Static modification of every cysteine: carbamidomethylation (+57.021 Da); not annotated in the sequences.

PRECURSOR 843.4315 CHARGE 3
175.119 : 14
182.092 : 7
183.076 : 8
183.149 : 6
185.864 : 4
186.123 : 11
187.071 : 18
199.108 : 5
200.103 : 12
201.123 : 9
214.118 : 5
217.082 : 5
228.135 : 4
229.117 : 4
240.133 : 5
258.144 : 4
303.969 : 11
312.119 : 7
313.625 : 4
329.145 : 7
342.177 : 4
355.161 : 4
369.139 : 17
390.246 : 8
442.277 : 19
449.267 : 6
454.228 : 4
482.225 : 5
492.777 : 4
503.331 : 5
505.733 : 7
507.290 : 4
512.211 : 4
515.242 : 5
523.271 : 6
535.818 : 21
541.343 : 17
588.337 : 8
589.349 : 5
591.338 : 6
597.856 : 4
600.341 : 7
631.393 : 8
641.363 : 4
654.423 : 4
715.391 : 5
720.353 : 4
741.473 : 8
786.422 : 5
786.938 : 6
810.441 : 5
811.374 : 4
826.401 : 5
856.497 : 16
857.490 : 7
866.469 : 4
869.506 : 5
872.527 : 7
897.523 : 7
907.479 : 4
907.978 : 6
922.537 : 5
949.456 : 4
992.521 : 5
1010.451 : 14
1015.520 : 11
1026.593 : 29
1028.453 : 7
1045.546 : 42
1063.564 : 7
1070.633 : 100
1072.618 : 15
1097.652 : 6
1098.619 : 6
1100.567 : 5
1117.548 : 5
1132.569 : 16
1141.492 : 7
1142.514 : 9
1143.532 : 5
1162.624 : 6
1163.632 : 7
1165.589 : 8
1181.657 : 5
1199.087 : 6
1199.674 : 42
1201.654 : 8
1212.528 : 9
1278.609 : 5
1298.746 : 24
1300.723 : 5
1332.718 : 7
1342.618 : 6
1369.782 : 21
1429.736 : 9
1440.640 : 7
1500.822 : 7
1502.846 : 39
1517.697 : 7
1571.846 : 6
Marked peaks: y1 (175.119); y3 (390.246); y4 (503.331); y5 (631.393); y7 (872.527); y9 (1070.633); y9++ (535.818); y10 (1199.674); y10++ (600.341); y11 (1298.746); y12 (1369.782); y13 (1500.822); y14 (1571.846); y14++ (786.422); y17++ (907.479); y19++ (1015.520); y21++ (1100.567); b2 (200.103); b3 (329.145); b11 (1028.453); y10-H2O (1181.657); y10-H2O++ (591.338); y11-NH3++ (641.363); y20-NH3++ (1063.564); b2-H2O (182.092); b2-NH3 (183.076); b3-NH3 (312.119); b4-NH3 (369.139); b5-NH3 (482.225); b11-H2O (1010.451); b12-H2O (1141.492); b13-H2O (1212.528); b15-H2O (1440.640); internal EG (187.071); internal PT (199.108); internal LS (201.123); internal SE (217.082); internal VE (229.117); internal GLS-H2O (240.133); internal GLS (258.144); y17++ M+1 (907.978)
Proposed sequence: QAEGLSENGAAMAVEPTQIQLSKR - 0.99
Modifications: none
Chemical formula: C105H178N32O38S
Calculated monoisotopic mass: 2527.2701 Da
Mass error: +1.0 ppm
Share of listed intensity explained: 50%
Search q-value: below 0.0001
Species: Mus musculus
Measured neutral mass: 2527.273 Da
Order not fixed by the main ion series: Q1-A2, G4-L5, S6-E7, N8-A10, P16-T17, Q18-I19, S22-K23

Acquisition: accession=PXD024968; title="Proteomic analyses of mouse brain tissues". Sampled organism(s): Mus musculus. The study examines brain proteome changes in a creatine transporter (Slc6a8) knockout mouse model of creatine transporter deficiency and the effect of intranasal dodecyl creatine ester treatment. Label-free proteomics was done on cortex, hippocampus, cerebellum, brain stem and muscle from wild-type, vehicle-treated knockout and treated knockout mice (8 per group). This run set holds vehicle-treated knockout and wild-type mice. The digest was prepared with trypsin. Instrument: Q Exactive HF; fragmentation: HCD.